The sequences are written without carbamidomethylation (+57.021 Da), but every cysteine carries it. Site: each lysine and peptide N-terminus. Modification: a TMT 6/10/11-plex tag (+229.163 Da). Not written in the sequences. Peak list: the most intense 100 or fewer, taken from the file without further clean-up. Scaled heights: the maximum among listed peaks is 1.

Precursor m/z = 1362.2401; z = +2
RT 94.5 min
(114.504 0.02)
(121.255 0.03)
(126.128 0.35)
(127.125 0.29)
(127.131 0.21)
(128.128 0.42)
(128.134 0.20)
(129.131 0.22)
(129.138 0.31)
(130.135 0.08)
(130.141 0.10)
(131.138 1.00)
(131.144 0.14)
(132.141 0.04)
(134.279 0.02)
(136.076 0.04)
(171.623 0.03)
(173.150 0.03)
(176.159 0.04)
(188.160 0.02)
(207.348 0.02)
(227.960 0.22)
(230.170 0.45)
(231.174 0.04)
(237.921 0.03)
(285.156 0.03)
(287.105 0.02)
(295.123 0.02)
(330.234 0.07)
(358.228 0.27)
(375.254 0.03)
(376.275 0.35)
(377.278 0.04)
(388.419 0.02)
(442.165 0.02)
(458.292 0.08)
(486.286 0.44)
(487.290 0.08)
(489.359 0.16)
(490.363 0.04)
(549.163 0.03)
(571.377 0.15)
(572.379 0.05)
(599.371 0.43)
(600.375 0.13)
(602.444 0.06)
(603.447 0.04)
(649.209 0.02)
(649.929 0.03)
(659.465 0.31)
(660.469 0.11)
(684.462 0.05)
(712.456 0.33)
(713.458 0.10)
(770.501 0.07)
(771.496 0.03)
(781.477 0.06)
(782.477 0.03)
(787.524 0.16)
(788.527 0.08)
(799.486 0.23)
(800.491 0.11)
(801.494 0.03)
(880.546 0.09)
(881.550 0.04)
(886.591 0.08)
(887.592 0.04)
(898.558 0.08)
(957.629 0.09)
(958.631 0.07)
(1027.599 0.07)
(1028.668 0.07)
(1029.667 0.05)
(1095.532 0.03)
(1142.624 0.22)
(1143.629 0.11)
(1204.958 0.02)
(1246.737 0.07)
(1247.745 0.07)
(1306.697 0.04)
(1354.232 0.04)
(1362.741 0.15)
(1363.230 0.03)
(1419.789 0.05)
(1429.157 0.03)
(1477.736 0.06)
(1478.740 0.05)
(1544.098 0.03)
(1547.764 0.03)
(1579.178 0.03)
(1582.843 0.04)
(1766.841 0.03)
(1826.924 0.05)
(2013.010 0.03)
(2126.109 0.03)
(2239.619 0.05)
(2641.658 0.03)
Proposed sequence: QQLLSVEDYGDSMAAVQGLLK
Conf.: 0.99
Next best: none
Calculated mass: 2722.4617 Da
Mass error: +1.4 ppm
Explained intensity: 87%
Bond coverage: 17 of 20
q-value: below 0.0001
Neutral mass: 2722.466 Da
Order taken from the database: Y9-D11, S12-M13
Annotated peaks:
126.13: reporter
127.13: reporter
127.13: reporter
128.13: reporter
128.13: reporter
129.13: reporter
129.14: reporter
130.14: reporter
130.14: reporter
131.14: reporter
131.14: reporter
132.14: reporter iso1
136.08: immonium Y
230.17: intact tag
231.17: intact tag iso1
285.16: int VQG
330.23: a1
358.23: b1
376.28: y1
377.28: y1 iso1
458.29: a2
486.29: b2
487.29: b2 iso1
489.36: y2
490.36: y2 iso1
571.38: a3
572.38: a3 iso1
599.37: b3
600.38: b3 iso1
602.44: y3
603.45: y3 iso1
659.47: y4
660.47: y4 iso1
684.46: a4
712.46: b4
713.46: b4 iso1
770.50: y5-NH3
771.50: a5
781.48: b5-H2O
782.48: b5-H2O iso1
787.52: y5
788.53: y5 iso1
799.49: b5
800.49: b5 iso1
801.49: b5 iso2
880.55: b6-H2O
881.55: b6-H2O iso1
886.59: y6
887.59: y6 iso1
898.56: b6
957.63: y7
958.63: y7 iso1
1027.60: b7
1028.67: y8
1029.67: y8 iso1
1142.62: b8
1143.63: b8 iso1
1246.74: y10
1247.75: y10 iso1
1477.74: b11
1478.74: b11 iso1
1766.84: b14

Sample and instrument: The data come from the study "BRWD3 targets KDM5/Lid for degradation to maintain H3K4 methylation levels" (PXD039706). The sample was prepared from Drosophila melanogaster. The sample: material: embryos; time: 18-24 h after egg laying; extract: anti-HA immunoprecipitation; mixed conditions: BRWD3-HA IP and Oregon-R control IP, 3 replicates each. Proteins were cut into peptides with trypsin. Spectra were recorded on Orbitrap Fusion using HCD fragmentation.